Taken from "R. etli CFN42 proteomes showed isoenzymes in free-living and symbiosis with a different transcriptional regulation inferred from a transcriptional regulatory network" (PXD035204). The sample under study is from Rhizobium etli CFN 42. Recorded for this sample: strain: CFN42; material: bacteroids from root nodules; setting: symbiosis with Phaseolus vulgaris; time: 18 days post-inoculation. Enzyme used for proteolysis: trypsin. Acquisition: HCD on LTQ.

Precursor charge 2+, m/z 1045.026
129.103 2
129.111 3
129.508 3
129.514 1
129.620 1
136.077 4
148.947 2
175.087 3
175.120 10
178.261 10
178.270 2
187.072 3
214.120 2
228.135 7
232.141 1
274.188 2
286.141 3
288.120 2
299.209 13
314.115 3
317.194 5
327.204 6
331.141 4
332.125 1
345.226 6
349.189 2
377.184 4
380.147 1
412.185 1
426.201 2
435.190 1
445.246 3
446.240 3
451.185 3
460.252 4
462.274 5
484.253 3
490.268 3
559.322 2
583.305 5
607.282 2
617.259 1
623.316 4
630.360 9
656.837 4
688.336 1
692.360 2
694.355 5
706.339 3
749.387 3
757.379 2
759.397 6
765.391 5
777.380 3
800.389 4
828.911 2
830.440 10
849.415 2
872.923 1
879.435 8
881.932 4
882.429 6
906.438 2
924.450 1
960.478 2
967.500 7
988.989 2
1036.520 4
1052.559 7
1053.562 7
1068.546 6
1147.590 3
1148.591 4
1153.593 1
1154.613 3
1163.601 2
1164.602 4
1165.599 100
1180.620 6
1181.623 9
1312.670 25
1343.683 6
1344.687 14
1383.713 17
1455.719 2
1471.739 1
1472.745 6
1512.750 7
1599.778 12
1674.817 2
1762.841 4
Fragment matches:
175.120,y1 +R
317.194,y3 +AA
446.240,y4 +E
559.322,y5 +L
630.360,y6 +A
759.397,y7 +E
830.440,y8 +A
967.500,y9 +H
1068.546,y10 +T
1165.599,y11 +P
583.305,y11^2
1312.670,y12 +F
656.837,y12^2
1383.713,y13 +A
692.360,y13^2
1512.750,y14 +E
1599.778,y15 +S
800.389,y15^2
1762.841,y16 +Y
881.932,y16^2
228.135,b3 +LGG
327.204,b4 +V
490.268,b5 +Y
706.339,b7 +SE
777.380,b8 +A
924.450,b9 +F
1147.590,y11-18
872.923,y16-18^2
688.336,b7-18
906.438,b9-18
299.209,a4
462.274,a5
749.387,a8
1036.520,parent-17^2
214.120,internal GGV
288.120,internal SEA
377.184,internal GGVY
380.147,internal YSE
435.190,internal SEAF
451.185,internal YSEA
607.282,internal PTHAEA
136.077,immonium Y
882.429,y16^2+i
1148.591,y11-18+i
Best match: LGGVYSEAFPTHAEALEAAR
Probability: 0.99
Also possible: none found
Modified residues: none
Calculated mass: 2088.0276 Da
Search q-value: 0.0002
Residues the ladder does not order: L1-G3